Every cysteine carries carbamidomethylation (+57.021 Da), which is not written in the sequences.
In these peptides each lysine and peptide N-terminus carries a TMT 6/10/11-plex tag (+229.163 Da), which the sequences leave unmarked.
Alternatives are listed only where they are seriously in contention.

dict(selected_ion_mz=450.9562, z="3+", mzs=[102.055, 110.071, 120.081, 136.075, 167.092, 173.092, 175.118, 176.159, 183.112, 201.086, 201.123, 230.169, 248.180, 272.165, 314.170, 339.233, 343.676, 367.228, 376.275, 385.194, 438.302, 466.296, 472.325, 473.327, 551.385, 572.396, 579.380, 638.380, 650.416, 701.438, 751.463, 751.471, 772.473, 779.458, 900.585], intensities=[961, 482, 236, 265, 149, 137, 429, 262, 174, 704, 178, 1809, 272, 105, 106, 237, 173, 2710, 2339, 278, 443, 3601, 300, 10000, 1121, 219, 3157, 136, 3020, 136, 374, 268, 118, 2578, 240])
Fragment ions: 376.275 = y1 +K; 473.327 = y2 +P; 572.396 = y3 +V; 701.438 = y4 +E; 772.473 = y5 +A; 367.228 = b1 +H; 466.296 = b2 +V; 579.380 = b3 +L; 650.416 = b4 +A; 779.458 = b5 +E; 339.233 = a1; 438.302 = a2; 551.385 = a3; 751.463 = a5; 173.092 = int(AE-CO); 201.086 = int(AE); 314.170 = int(LAE); 102.055 = E immonium; 110.071 = H immonium; 230.169 = whole tag
Peptide: HVLAEVPK, probability 99%
Molecular formula: C57[13C]8H109N13[15N]2O15; Calculated mass: 1349.8437 Da; Precursor error: +2.3 ppm; Share of listed intensity explained: 91%; Backbone bonds with an ion: 7 of 7; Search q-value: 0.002; Organism: Nematostella vectensis; Precursor neutral mass: 1349.847 Da

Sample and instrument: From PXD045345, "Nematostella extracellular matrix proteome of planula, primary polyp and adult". Source species: Nematostella vectensis. Sample conditions: material: decellularized mesoglea (extracellular matrix). Proteolysis was carried out with trypsin. For these measurements the instrument was Q Exactive.